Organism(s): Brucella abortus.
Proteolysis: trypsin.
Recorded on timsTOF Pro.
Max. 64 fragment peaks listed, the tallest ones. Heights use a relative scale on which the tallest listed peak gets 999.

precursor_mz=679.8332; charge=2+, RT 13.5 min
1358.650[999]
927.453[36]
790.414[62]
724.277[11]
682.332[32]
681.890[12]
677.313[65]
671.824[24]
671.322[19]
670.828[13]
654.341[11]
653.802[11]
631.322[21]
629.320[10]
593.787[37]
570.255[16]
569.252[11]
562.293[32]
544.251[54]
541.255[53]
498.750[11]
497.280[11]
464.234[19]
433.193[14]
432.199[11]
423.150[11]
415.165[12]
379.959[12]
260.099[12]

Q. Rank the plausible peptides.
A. TAVC[+57.0215]HLN[+0.9840]SSGGVR - 0.98

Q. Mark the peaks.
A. b4+ 432.199; y9++ 464.234; a5+ 541.255; y10++ 544.251; y6+ 562.293; b5+ 569.252; y11++ 593.787; a6+ 654.341; p-H2O++ 670.828; p-NH3++ 671.322; p-NH3++ iso1 671.824; y7+ 677.313; b6+ 682.332; y8+ 790.414; y9+ 927.453; p+ 1358.650

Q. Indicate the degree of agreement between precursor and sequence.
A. Calc. m/z 679.8277, error +8.1 ppm.